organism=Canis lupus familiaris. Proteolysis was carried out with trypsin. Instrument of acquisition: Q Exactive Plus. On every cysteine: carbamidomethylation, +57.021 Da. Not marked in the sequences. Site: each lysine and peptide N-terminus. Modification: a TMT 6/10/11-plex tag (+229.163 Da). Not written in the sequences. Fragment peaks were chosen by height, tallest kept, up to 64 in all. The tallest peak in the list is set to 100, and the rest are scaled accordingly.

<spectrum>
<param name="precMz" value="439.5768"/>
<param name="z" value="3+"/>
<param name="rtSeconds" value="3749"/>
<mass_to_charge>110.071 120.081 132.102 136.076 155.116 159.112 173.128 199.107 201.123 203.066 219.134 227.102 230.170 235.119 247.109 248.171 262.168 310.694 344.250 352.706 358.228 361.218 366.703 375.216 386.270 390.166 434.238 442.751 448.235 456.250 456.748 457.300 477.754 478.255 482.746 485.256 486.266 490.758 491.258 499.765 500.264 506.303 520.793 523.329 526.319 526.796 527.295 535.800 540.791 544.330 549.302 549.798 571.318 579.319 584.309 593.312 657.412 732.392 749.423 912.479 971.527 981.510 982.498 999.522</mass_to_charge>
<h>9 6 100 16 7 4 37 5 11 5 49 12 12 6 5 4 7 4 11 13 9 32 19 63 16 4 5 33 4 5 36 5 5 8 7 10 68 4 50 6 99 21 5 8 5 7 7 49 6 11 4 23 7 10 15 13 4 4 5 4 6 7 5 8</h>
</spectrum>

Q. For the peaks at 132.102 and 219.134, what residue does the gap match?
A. Gap of 87.032 observed, consistent with residue mass 87.032 for serine (S).

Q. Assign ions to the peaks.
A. 132.102 -> y1 +L, 219.134 -> y2 +S, 386.270 -> b1 +R, 523.329 -> b2 +H, 262.168 -> b2^2, 310.694 -> b3^2 +P, 749.423 -> b4 +E, 375.216 -> b4^2, 912.479 -> b5 +Y, 456.748 -> b5^2, 999.522 -> b6 +S, 500.264 -> b6^2, 549.798 -> b7^2 +V, 593.312 -> b8^2 +S, 201.123 -> y2-H2O, 506.303 -> b2-NH3, 732.392 -> b4-NH3, 366.703 -> b4-NH3^2, 448.235 -> b5-NH3^2, 981.510 -> b6-H2O, 982.498 -> b6-NH3, 491.258 -> b6-H2O^2, 540.791 -> b7-H2O^2, 584.309 -> b8-H2O^2, 971.527 -> a6, 199.107 -> int PE-CO, 227.102 -> int PE, 235.119 -> int HP, 390.166 -> int PEY, 110.071 -> immonium H, 136.076 -> immonium Y, 230.170 -> whole tag

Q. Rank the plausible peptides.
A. RHPEYSVSL - firm